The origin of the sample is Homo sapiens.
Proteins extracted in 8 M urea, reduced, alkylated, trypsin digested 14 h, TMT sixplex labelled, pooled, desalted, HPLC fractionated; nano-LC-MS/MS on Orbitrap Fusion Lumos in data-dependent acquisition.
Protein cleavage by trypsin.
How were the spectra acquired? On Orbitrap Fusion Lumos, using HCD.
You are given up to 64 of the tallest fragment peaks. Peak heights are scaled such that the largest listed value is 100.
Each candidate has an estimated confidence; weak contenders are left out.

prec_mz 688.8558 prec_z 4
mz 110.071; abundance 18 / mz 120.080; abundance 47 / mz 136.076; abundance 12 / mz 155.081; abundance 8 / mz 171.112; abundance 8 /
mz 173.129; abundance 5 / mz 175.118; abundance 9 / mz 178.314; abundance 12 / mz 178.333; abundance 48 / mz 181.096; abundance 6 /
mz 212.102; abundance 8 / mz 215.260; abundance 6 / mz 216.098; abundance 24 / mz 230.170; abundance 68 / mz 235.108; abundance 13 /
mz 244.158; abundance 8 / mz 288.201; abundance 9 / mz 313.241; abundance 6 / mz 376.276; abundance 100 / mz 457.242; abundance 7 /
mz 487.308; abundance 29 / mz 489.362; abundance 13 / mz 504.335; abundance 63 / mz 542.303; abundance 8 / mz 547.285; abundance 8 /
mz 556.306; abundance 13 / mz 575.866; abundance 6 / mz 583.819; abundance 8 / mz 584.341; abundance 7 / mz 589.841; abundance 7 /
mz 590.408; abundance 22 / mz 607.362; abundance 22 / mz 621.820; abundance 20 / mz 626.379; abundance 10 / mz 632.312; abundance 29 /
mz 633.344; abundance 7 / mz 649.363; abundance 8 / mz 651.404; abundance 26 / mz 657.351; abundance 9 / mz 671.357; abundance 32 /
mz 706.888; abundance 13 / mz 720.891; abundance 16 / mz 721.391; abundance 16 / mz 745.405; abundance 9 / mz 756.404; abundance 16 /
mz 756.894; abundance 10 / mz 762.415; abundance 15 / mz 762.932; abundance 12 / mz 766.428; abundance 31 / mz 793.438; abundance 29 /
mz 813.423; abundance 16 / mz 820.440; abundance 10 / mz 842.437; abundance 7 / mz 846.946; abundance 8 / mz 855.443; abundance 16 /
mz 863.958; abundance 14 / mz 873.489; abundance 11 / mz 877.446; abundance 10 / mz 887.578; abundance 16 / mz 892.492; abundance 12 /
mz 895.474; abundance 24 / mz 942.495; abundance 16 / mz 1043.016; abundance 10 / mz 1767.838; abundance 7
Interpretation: ASEDLK[+229.1629]THMVVANTMEDFQK[+229.1629] (99%)
Elemental formula: C113[13C]8H196N28[15N]2O38S2
Calculated mass: 2751.3977 Da
Matched intensity: 55%
Bonds covered: 13 of 19
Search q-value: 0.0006
Source protein: Bifunctional glutamate/proline--tRNA ligase (EPRS1, P07814)
Residues: 1416-1435
Order taken from the database: A1-K6, T7-H8
Annotated peaks: 376.276 [y1], 230.170 [tag ion], 504.335 [y2], 120.080 [imm(F)], 671.357 [b10^2+], 766.428 [y4], 487.308 [y2-NH3], 651.404 [y3], 895.474 [y5], 216.098 [internal NT], 621.820 [b9^2+], 110.071 [imm(H)], 721.391 [b11^2+ iso1], 756.404 [b12^2+], 720.891 [b11^2+], 855.443 [b14-NH3^2+], 813.423 [b13^2+], 863.958 [b14^2+], 556.306 [b8^2+], 873.489 [b6], 171.112 [internal VA], 244.158 [y2-NH3^2+]